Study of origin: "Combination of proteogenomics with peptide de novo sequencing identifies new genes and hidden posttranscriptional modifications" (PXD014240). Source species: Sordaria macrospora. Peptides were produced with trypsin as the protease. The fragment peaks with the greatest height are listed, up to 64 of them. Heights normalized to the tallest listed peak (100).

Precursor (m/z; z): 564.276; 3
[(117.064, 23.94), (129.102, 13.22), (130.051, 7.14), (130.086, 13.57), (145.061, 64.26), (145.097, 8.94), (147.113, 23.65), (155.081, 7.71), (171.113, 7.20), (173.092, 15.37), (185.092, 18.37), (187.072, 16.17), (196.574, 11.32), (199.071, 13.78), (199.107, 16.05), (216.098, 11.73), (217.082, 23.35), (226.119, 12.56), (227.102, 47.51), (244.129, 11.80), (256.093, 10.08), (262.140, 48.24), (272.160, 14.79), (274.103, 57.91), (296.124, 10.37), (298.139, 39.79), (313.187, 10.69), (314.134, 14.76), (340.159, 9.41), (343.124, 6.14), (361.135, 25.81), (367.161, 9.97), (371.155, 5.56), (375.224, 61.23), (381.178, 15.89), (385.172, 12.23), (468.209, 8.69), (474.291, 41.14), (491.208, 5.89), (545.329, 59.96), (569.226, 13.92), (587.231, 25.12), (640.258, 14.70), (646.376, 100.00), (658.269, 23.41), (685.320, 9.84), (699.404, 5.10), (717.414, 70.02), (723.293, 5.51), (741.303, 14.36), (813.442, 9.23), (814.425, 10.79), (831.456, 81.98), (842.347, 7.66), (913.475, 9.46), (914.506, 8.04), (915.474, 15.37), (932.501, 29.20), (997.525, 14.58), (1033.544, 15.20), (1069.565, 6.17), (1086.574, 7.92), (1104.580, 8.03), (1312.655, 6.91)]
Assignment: SGESPEATTNATAVLDK (almost certain)
Modifications: none
Calculated mass: 1689.8057 Da
Explained intensity: 89%
Backbone bonds with an ion: 14 of 16
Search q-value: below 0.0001
Protein match: Uncharacterized protein (SMACR_06292, A0A8S8ZWH9)
Residues: 539-555
Protein's organism: Sordaria macrospora
Stretches of unproven order: S1-G2, P5-E6
Explained peaks:
a_2 117.06
y_1-H2O 129.10
y_1-NH3 130.09
b_2 145.06
int(AT-CO) 145.10
y_1 147.11
int(AT-H2O) 155.08
int(AV) 171.11
int(AT) 173.09
int(SP) 185.09
int(GE) 187.07
int(ES-H2O) 199.07
int(PE-CO) 199.11
int(TN) 216.10
int(ES) 217.08
int(PE) 227.10
y_2-H2O 244.13
b_3-H2O 256.09
y_2 262.14
int(TAV) 272.16
b_3 274.10
int(ESP-H2O) 296.12
int(PEA) 298.14
int(ESP) 314.13
b_4-H2O 343.12
b_4 361.14
int(GESP) 371.16
y_3 375.22
int(SPEA) 385.17
y_4 474.29
y_5 545.33
b_6-H2O 569.23
b_6 587.23
b_7-H2O 640.26
y_6 646.38
b_7 658.27
y_7-H2O 699.40
y_7 717.41
b_8-H2O 741.30
y_8-H2O 813.44
y_8-NH3 814.43
y_8 831.46
b_9-H2O 842.35
y_9-NH3 915.47
y_9 932.50
y_10 1033.54
y_11-H2O 1086.57
y_11 1104.58